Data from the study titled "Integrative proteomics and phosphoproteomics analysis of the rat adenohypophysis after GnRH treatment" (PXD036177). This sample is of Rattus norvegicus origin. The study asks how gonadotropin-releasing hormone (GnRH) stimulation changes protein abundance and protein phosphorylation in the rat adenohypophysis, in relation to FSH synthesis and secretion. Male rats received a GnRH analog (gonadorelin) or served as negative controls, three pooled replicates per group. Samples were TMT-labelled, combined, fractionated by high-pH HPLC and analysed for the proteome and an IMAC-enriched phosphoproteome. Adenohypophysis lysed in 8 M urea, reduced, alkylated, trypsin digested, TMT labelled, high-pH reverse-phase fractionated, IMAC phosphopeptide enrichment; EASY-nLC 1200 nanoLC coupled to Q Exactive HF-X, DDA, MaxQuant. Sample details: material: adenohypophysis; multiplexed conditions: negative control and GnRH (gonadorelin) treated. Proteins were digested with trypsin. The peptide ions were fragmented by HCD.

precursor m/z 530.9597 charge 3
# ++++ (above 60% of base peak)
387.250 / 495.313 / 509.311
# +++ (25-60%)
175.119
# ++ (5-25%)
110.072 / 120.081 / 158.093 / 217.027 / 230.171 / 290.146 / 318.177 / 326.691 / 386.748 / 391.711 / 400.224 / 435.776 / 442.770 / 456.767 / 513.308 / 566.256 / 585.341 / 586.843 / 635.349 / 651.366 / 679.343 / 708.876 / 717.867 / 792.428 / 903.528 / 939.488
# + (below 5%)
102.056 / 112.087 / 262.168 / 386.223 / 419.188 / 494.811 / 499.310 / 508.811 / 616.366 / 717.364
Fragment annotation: 175.119: y1 | 290.146: y2 | 419.188: y3 | 566.256: y4 | 679.343: y5 | 792.428: y6 | 939.488: y7 | 262.168: b2^2 | 326.691: b3^2 | 400.224: b4^2 | 456.767: b5^2 | 513.308: b6^2 | 586.843: b7^2 | 651.366: b8^2 | 708.876: b9^2 | 158.093: y1-17 | 635.349: b3-17 | 318.177: b3-17^2 | 391.711: b4-17^2 | 102.056: imm E | 110.072: imm H | 112.087: imm R-17 | 120.081: imm F | 230.171: tag ion
Candidates: {"[TMT6plex]-RHEFLIFEDR": "99%"}
Formula: C70[13C]4H112N19[15N]O19
Calculated monoisotopic mass: 1589.8517 Da
Precursor error: +3.5 ppm
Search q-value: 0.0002
Protein: Uridine 5'-monophosphate synthase (Umps, A0ABK0M2N2)
Order not shown by the fragments: R1-H2